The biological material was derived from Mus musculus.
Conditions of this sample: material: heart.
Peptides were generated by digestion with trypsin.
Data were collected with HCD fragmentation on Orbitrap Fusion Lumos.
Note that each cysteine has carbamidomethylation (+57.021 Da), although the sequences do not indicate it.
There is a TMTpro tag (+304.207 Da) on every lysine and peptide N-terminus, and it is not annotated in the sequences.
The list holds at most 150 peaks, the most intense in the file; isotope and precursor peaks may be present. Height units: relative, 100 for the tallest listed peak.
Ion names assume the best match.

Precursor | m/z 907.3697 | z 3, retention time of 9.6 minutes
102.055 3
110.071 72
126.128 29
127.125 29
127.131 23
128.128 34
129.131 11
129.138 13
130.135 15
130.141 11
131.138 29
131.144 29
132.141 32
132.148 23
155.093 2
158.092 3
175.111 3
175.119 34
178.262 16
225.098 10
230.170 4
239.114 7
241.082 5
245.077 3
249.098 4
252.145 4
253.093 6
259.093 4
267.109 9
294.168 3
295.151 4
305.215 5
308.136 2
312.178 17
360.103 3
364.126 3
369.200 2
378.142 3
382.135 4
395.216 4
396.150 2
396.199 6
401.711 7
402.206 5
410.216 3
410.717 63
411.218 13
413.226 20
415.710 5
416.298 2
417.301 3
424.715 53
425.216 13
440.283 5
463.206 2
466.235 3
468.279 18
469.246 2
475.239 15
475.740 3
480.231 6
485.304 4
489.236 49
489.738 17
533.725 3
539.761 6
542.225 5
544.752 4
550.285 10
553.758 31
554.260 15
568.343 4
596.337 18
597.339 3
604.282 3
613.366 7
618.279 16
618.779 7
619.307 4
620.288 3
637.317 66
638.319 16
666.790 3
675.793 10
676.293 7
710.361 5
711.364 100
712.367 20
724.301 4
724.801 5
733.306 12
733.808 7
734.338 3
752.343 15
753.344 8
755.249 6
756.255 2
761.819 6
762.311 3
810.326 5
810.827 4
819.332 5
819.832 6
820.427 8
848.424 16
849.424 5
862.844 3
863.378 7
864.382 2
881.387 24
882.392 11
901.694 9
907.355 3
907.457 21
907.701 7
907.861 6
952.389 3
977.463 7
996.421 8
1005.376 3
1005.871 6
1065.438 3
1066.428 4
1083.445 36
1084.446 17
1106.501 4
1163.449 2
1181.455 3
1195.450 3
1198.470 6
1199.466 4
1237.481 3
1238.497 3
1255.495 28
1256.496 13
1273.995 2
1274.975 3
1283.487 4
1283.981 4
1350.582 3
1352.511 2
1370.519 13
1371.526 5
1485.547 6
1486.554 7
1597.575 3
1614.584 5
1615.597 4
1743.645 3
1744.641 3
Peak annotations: y1 +R (175.119), y2 +H (312.178), y3 +T (413.226), y4 +H (550.285), y5 +S (637.317), y6 +D (752.343), y7 +E (881.387), y8 +D (996.421), y9 +S (1083.445), y9++ (542.225), y10 +D (1198.470), y11 +G (1255.495), y12 +D (1370.519), y13 +D (1485.547), y14 +E (1614.584), y15 +E (1743.645), y17++ +HE (1005.376), b1 +Y (468.279), b2 +Q (596.337), b3 +D (711.364), b4 +H (848.424), b4++ (424.715), b5 +E (977.463), b5++ (489.236), b6 +E (1106.501), b6++ (553.758), b7++ +E (618.279), b8 +D (1350.582), b8++ (675.793), b9++ +D (733.306), b10++ +G (761.819), b11++ +D (819.332), b12++ +S (862.844), y1-NH3 (158.092), y2-H2O (294.168), y2-NH3 (295.151), y3-H2O (395.216), y3-NH3 (396.199), y5-H2O (619.307), y5-NH3 (620.288), y6-H2O (734.338), y7-H2O (863.378), y9-H2O (1065.438), y9-NH3 (1066.428), y10-NH3 (1181.455), y11-H2O (1237.481), y12-H2O (1352.511), y14-NH3 (1597.575), b4-H2O++ (415.710), b5-H2O++ (480.231), b6-H2O++ (544.752), b8-H2O++ (666.790), b9-H2O++ (724.301), b11-H2O++ (810.326), a1 (440.283), a2 (568.343), a4 (820.427), prec-NH3+++ (901.694), internal SH (225.098), internal HT (239.114), internal EE-H2O (241.082), internal ED (245.077), internal HE-H2O (249.098), internal DH (253.093), internal EE (259.093), internal HE (267.109), internal EDD (360.103), internal DHE-H2O (364.126), internal HEE-H2O (378.142), internal DHE (382.135), internal HEE (396.150), internal SHTH (463.206), imm. E (102.055), imm. H (110.071), intact tag (305.215), reporter ion (126.128), reporter ion (127.125), reporter ion (127.131), reporter ion (128.128), reporter ion (129.131), reporter ion (129.138), reporter ion (130.135), reporter ion (130.141), reporter ion (131.138), reporter ion (131.144), reporter ion (132.141), reporter ion (132.148), b4++ isotope (425.216), b5++ isotope (489.738), b6++ isotope (554.260), b2 isotope (597.339), b7++ isotope (618.779), y5 isotope (638.319), b8++ isotope (676.293), b3 isotope (712.367), b9-H2O++ isotope (724.801), b9++ isotope (733.808), y6 isotope (753.344), b11-H2O++ isotope (810.827), b11++ isotope (819.832), b4 isotope (849.424), y7-H2O isotope (864.382), y7 isotope (882.392), y17++ isotope (1005.871), y9 isotope (1084.446), y10 isotope (1199.466), y11 isotope (1256.496), y12 isotope (1371.526), y13 isotope (1486.554), y14 isotope (1615.597), y15 isotope (1744.641)
Proposed sequence: YQDHEEEDDGDSDEDSHTHR [99%]
Modifications: only the fixed ones; Precursor mass error: +1.7 ppm; Share of listed intensity explained: 85%; Bonds covered: 19 of 19; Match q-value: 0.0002; Protein: Histidine rich calcium binding protein (Hrc, G5E8J6); Residues: 238-257; Protein's organism: Mus musculus; Observed mass: 2719.087 Da